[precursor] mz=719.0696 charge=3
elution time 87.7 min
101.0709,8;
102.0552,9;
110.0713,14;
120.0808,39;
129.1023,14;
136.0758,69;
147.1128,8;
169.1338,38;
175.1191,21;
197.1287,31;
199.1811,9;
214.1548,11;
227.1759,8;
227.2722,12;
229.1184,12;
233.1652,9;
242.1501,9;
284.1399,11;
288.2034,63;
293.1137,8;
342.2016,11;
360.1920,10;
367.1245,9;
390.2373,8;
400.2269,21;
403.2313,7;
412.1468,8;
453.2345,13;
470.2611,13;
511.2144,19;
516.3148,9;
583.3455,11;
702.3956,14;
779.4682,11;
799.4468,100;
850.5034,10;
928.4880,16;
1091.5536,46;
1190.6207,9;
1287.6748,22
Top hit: QILDLLTAPVYEPWIDLR (50%); or QLLDLLTAPVYEPWIDLR (50%)
Mass alone cannot separate the I and L versions.
Annotation for the leading candidate:
101.0709,8 [a1];
102.0552,9 [E immonium];
110.0713,14 [none];
120.0808,39 [none];
129.1023,14 [none];
136.0758,69 [Y immonium];
147.1128,8 [none];
169.1338,38 [PV-28 internal];
175.1191,21 [y1];
197.1287,31 [PV internal];
199.1811,9 [IL-28 internal];
214.1548,11 [a2];
227.1759,8 [IL internal];
227.2722,12 [none];
229.1184,12 [LD internal];
233.1652,9 [none];
242.1501,9 [b2];
284.1399,11 [PW internal];
288.2034,63 [y2];
293.1137,8 [YE internal];
342.2016,11 [ILD internal];
360.1920,10 [PVY internal];
367.1245,9 [none];
390.2373,8 [none];
400.2269,21 [y6(2+)];
403.2313,7 [y3];
412.1468,8 [none];
453.2345,13 [b4-17];
470.2611,13 [b4];
511.2144,19 [none];
516.3148,9 [y4];
583.3455,11 [b5];
702.3956,14 [y5];
779.4682,11 [b7-18];
799.4468,100 [y6];
850.5034,10 [b8-18];
928.4880,16 [y7];
1091.5536,46 [y8];
1190.6207,9 [y9];
1287.6748,22 [y10]

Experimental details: Proteins were cut into peptides with trypsin. The data were collected using HCD fragmentation.